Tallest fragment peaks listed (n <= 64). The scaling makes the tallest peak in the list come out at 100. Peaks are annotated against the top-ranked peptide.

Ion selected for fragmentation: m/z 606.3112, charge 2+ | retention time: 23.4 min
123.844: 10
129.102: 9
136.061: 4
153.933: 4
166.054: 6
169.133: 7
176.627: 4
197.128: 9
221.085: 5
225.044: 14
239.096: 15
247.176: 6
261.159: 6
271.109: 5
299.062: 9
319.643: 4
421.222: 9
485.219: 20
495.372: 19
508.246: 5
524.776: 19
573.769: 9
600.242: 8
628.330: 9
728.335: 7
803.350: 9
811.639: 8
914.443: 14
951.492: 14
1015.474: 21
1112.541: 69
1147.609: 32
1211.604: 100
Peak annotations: 485.219 -> y3 +M(ox)RY, 600.242 -> y4 +D, 728.335 -> y5 +K, 914.443 -> y7 +SV, 1015.474 -> y8 +T, 508.246 -> y8²⁺, 1112.541 -> y9 +P, 197.128 -> b2 +VP, 421.222 -> y3-CH4SO, 951.492 -> y8-CH4SO, 169.133 -> a2, 1211.604 -> p, 628.330 -> int. PTSVKD
Proposed peptide: VPTSVKDM(ox)RY
Chance of being right: 0.99
Mods: oxidation on M8
Molecular formula: C52H86N14O17S
Precursor error: +5.1 ppm
Matched intensity: 60%
Cleavages seen: 6 of 9
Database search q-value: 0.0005
Source protein: Structural maintenance of chromosomes flexible hinge domain-containing protein 1 (SMCHD1, A6NHR9)
Residues: 1114-1123
Organism: Homo sapiens
Neutral mass: 1210.608 Da

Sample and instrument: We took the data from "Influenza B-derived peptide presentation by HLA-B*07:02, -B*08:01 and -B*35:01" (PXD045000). The sample derives from Homo sapiens. Conditions of this sample: strain: C1R.B*35:01; material: B-lymphoblastoid cells; genotype: transfected with HLA-B*35:01; treatment: uninfected; extract: HLA class I peptides immunopurified with W6/32 antibody; fraction: pool 4. The analysis was done without digesting the sample with a protease. Instrument = Q Exactive.